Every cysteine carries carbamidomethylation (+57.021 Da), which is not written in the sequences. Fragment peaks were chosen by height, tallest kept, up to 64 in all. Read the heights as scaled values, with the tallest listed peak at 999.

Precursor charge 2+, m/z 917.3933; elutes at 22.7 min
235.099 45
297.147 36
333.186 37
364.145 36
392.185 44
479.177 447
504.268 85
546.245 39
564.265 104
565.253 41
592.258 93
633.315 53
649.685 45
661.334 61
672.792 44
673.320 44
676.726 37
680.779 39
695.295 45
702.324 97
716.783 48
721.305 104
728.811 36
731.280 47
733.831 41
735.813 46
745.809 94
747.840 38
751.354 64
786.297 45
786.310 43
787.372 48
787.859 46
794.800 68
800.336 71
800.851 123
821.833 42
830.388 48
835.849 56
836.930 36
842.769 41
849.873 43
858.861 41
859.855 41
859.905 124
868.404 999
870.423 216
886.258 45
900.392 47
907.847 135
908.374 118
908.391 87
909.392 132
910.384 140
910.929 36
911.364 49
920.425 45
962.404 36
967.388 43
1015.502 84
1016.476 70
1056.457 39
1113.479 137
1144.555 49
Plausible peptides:
  YAEDIEGKQS(ph)EEEVK [99%]
PTMs: phosphorylation on S10
Elemental formula: C74H117N18O34P
Monoisotopic mass: 1832.7717 Da
Error: +0.2 ppm
Explained intensity: 55%
Cleavages seen: 10 of 14
From protein: Chromodomain-helicase-DNA-binding protein 9 (CHD9, Q3L8U1)
Location: 645-659
Species: Homo sapiens
Observed mass: 1832.772 Da
Order not shown by the fragments: K8-S10, V14-K15
Fragment assignments: 364.145 b3, 479.177 b4, 504.268 y4, 564.265 a5, 592.258 b5, 633.315 y5, 702.324 y6-H3PO4, 721.305 b6, 735.813 y12++, 745.809 b13-H3PO4++, 751.354 y13-H3PO4++, 786.297 b13-NH3++, 794.800 b13++, 800.336 y13++, 830.388 y7-H3PO4, 835.849 y14++, 868.404 prec-H3PO4++, 908.391 prec-H2O++, 1015.502 y9-H3PO4, 1016.476 b9-H2O, 1056.457 y8, 1113.479 y9, 1144.555 y10-H3PO4

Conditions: The sample was sourced from Homo sapiens. Digestion: trypsin. Mass spectrometer used: autoflex.